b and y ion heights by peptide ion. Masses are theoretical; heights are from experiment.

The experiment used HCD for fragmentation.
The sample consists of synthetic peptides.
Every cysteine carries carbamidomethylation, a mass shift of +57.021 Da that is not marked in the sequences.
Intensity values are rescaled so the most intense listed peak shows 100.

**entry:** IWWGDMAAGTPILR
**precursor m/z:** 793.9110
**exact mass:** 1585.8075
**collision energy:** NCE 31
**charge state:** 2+
mass/charge  RA           ion
--------------------------------------
175.119      18.0         y(1)
288.203      6.0          y(2)
300.171      87.0         b(2)
401.287      2.0          y(3)
486.250      4.0          b(3)
498.340      37.0         y(4)
543.271      3.0          b(4)
599.388      9.0          y(5)
644.329      5.0          y(12)^2
656.409      60.0         y(6)
658.298      3.0          b(5)
727.446      72.0         y(7)
737.369      3.0          y(13)^2
789.339      2.0          b(6)
798.483      66.0         y(8)
860.376      2.0          b(7)
929.524      45.0         y(9)
1044.551     26.0         y(10)
1101.572     99.0         y(11)
1287.651     100.0        y(12)

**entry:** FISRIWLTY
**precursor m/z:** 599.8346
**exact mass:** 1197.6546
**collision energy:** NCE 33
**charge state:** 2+
mass/charge  RA           ion
--------------------------------------
182.081      62.0         y(1)
261.160      10.0         b(2)
283.129      77.0         y(2)
396.213      2.0          y(3)
402.232      6.0          b(6)^2
458.774      4.0          b(7)^2
504.293      18.0         b(4)
509.298      5.0          b(8)^2
617.377      19.0         b(5)
803.456      64.0         b(6)
851.477      2.0          y(6)
916.540      100.0        b(7)
938.509      74.0         y(7)
1017.588     29.0         b(8)
1051.594     8.0          y(8)

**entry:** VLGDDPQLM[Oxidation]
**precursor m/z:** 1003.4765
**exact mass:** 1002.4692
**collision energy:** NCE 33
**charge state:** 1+
mass/charge  RA           ion
--------------------------------------
166.053      9.0          y(1)
213.160      10.0         b(2)
279.137      33.0         y(2)
385.208      3.0          b(4)
407.196      5.0          y(3)
500.235      17.0         b(5)
504.249      100.0        y(4)
597.288      3.0          b(6)
619.276      4.0          y(5)
725.346      19.0         b(7)
791.324      3.0          y(7)
838.430      10.0         b(8)
904.408      2.0          y(8)

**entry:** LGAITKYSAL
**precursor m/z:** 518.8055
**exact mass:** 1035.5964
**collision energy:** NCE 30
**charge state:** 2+
mass/charge  RA           ion
--------------------------------------
132.102      34.0         y(1)
171.113      74.0         b(2)
203.139      16.0         y(2)
242.150      74.0         b(3)
290.171      2.0          y(3)
355.234      8.0          b(4)
398.234      5.0          y(7)^2
417.740      2.0          b(8)^2
453.234      5.0          y(4)
456.282      3.0          b(5)
581.329      22.0         y(5)
584.377      3.0          b(6)
682.377      100.0        y(6)
747.440      5.0          b(7)
795.461      34.0         y(7)
834.472      11.0         b(8)
866.498      26.0         y(8)
905.509      22.0         b(9)
923.520      54.0         y(9)

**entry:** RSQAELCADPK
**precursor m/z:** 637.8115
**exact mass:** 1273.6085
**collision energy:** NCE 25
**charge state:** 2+
mass/charge  RA           ion
--------------------------------------
147.113      1.0          y(1)
244.166      100.0        y(2)
572.279      1.0          b(5)
916.431      1.0          b(8)
1031.458     85.0         b(9)

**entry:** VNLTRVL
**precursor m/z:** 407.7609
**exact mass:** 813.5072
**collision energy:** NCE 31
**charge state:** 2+
mass/charge  RA           ion
--------------------------------------
132.102      5.0          y(1)
214.119      32.0         b(2)
231.170      3.0          y(2)
327.203      1.0          b(3)
387.271      15.0         y(3)
488.319      66.0         y(4)
584.352      6.0          b(5)
601.403      99.0         y(5)
683.420      1.0          b(6)
715.446      100.0        y(6)

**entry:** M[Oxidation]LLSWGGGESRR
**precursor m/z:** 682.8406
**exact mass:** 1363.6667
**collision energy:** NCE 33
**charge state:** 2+
mass/charge  RA           ion
--------------------------------------
175.119      93.9         y(1)
261.127      100.0        b(2)
331.172      3.0          y(6)^2
331.220      6.1          y(2)
359.683      12.1         y(7)^2
374.211      81.8         b(3)
418.252      72.7         y(3)
452.723      33.3         y(8)^2
461.243      15.1         b(4)
496.239      45.5         y(9)^2
552.781      75.8         y(10)^2
604.316      9.1          y(5)
609.323      39.4         y(11)^2
647.322      3.0          b(5)
661.338      21.2         y(6)
718.359      69.7         y(7)
904.438      30.3         y(8)
991.470      54.5         y(9)
1104.554     21.2         y(10)
1190.562     9.1          b(11)

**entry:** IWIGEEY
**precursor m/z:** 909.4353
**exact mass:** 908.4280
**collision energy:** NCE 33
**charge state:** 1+
mass/charge  RA           ion
--------------------------------------
182.081      9.0          y(1)
300.171      100.0        b(2)
311.124      6.0          y(2)
413.255      6.0          b(3)
470.276      5.0          b(4)
497.188      3.0          y(4)
599.319      4.0          b(5)
610.272      8.0          y(5)

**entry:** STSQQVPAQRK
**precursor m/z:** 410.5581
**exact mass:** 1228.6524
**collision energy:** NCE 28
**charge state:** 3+
mass/charge  RA           ion
--------------------------------------
147.113      5.0          y(1)
189.087      13.0         b(2)
300.185      18.0         y(5)^2
303.214      1.0          y(2)
349.719      2.0          y(6)^2
404.178      2.0          b(4)
413.748      3.0          y(7)^2
431.272      3.0          y(3)
477.778      5.0          y(8)^2
502.310      8.0          y(4)
521.294      31.0         y(9)^2
532.236      7.0          b(5)
571.817      4.0          y(10)^2
599.362      100.0        y(5)
698.431      11.0         y(6)
826.489      10.0         y(7)

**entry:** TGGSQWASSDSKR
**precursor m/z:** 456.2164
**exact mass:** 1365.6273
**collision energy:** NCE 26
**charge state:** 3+
mass/charge  RA           ion
--------------------------------------
159.076      29.7         b(2)
175.119      5.5          y(1)
195.627      5.5          y(3)^2
216.098      13.2         b(3)
296.656      4.4          y(5)^2
303.130      3.3          b(4)
303.214      2.2          y(2)
340.172      15.4         y(6)^2
375.691      13.2         y(7)^2
390.246      9.9          y(3)
431.188      8.8          b(5)
468.730      20.9         y(8)^2
505.273      8.8          y(4)
532.760      9.9          y(9)^2
576.276      18.7         y(10)^2
592.305      20.9         y(5)
604.786      68.1         y(11)^2
617.268      7.7          b(6)
633.297      100.0        y(12)^2
679.337      72.5         y(6)
688.305      2.2          b(7)
750.374      42.8         y(7)
936.453      19.8         y(8)

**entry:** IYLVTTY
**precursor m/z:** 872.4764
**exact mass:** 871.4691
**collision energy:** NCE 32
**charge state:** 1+
mass/charge  RA           ion
--------------------------------------
182.081      3.0          y(1)
277.155      100.0        b(2)
283.129      10.0         y(2)
384.177      3.0          y(3)
390.239      44.0         b(3)
489.307      3.0          b(4)